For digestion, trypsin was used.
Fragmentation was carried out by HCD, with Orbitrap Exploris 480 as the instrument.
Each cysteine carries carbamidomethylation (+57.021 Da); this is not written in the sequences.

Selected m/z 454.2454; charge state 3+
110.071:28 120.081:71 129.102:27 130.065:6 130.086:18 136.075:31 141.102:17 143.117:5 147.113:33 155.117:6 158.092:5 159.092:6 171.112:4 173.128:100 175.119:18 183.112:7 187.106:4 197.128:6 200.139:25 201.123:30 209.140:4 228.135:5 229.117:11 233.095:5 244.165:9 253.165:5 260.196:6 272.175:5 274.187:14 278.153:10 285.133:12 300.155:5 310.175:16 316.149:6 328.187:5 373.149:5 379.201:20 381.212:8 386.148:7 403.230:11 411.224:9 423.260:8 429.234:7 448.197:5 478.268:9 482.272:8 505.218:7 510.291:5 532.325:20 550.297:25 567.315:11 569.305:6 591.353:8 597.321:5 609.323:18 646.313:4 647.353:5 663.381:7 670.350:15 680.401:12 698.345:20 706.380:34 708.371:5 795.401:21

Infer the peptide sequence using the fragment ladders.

Neutral mass 1359.714 Da (precursor m/z 454.2454, 3+).

y ladder as read from the C-terminus, with water plus a proton (19.018) as the base:
y1 175.119: +156.101 = R
y2 274.187: +99.068 = V
y3 403.230: +129.043 = E
y4 550.297: +147.067 = F
y5 663.381: +113.084 = L/I
Subtracting the last y ion from MH+: 697.34 = a gap, not read here

Stepping through the b ions from the N-terminus, beginning from a proton (1.007):
b? 482.272: +481.265 = a gap, not read here
b? 569.305: +87.033 = S
b? 698.345: +129.040 = E

Together the steps give <481.265>SELFEVR, with each open stretch written as its mass. I and L are not distinguished.

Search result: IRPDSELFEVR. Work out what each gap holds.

IRPD accounts for the 481.265 gap (calc. 481.265).
Whole peptide: calculated 1359.715 Da, measured 1359.714.

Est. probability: 0.99
Peak assignments: 120.081 -> imm. F, 158.092 -> y(1)-NH3, 175.119 -> y(1), 253.165 -> b(2)-NH3, 274.187 -> y(2), 403.230 -> y(3), 482.272 -> b(4), 550.297 -> y(4), 569.305 -> b(5), 663.381 -> y(5), 670.350 -> a(6), 698.345 -> b(6)
Apparently also in the isolation window: FHYGFNSSYLK [z=3] - 147.113 -> y(1), 260.196 -> y(2), 285.133 -> b(2), 423.260 -> y(3), 448.197 -> b(3), 505.218 -> b(4), 510.291 -> y(4), 597.321 -> y(5)